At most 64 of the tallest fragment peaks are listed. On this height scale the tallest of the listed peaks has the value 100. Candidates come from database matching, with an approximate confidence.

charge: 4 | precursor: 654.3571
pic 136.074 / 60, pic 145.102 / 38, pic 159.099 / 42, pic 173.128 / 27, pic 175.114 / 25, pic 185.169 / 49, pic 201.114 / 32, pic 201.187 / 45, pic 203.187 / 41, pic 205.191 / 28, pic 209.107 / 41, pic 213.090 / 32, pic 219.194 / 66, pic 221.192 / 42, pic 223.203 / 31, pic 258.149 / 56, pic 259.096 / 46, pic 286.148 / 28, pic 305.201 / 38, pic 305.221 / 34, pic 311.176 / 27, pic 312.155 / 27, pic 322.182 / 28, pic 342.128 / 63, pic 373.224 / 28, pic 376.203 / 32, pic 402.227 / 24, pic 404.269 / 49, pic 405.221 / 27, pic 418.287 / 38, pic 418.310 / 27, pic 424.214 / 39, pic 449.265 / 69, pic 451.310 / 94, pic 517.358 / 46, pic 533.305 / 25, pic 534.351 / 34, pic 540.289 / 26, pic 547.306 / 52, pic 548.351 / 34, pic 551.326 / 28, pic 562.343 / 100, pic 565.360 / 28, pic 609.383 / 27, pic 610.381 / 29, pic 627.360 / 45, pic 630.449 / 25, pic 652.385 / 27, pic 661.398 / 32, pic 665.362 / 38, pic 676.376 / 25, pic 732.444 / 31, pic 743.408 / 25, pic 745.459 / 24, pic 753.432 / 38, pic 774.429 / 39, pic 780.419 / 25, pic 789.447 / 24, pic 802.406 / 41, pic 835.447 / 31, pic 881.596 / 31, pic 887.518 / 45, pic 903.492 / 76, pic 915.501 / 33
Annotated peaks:
136.074	immonium Y
449.265	b2
451.310	y1
534.351	a3
562.343	b3
565.360	y2
652.385	y3
774.429	b5
Top hit: (+304.21)-SGIPDEVLQSILDQYSNK(+304.21) - probable, 90%
PTMs: an iTRAQ 8-plex tag on the N-terminus and an iTRAQ 8-plex tag on K18
Theoretical neutral mass: 2613.4111 Da
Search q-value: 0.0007
Precursor neutral mass: 2613.399 Da

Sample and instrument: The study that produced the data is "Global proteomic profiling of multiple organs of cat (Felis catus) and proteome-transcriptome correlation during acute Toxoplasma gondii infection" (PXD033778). The sample was obtained from Felis catus. Sample details: time: 7 days post-infection. Digestion was done with trypsin. The experiment used TripleTOF 5600 as its mass spectrometer.